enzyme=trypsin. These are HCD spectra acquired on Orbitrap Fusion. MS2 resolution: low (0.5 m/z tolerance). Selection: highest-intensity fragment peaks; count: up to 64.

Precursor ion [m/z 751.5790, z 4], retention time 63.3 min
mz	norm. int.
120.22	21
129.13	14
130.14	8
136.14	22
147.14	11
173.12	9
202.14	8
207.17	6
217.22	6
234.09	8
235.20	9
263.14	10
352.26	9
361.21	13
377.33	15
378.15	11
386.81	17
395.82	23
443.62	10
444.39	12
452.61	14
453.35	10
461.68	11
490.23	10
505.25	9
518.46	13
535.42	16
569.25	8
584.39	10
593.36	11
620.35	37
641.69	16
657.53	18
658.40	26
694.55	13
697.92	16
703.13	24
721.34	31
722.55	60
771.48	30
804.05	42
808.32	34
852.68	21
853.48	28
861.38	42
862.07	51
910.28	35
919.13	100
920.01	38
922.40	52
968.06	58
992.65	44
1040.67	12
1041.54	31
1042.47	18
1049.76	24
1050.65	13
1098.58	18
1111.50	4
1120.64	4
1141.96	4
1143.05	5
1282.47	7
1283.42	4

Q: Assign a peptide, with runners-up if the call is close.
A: FRGSGDTSNFDDYEEEEIRVS(+79.97)ITEK
Confidence in the match: strong

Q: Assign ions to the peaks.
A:
147.14,y1+
377.33,y3+
490.23,y4+
657.53,y5+
771.48,y12++
569.25,y13+++
968.06,y15++
1041.54,y16++
1098.58,y17++
1141.96,y18++
361.21,b3+
505.25,b5+
620.35,b6+
721.34,b7+
808.32,b8+
922.40,b9+
461.68,b9++
535.42,b10++
129.13,y1-H2O+
658.40,y6-H3PO4+
722.55,y12-H3PO4++
804.05,y13-H3PO4++
919.13,y15-H3PO4++
992.65,y16-H3PO4++
1049.76,y17-H3PO4++
1282.47,b12-NH3+
910.28,y14++ or b23+++
120.22,immonium F
136.14,immonium Y
1283.42,b12-NH3+ iso1

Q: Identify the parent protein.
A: cAMP-dependent protein kinase catalytic subunit beta (Prkacb, P68181), residues 319 to 343.

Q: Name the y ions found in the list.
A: y1, y3, y4, y5, y12, y13, y15, y16, y17 and y18.

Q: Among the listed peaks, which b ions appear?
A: b3, b5, b6, b7, b8, b9 and b10.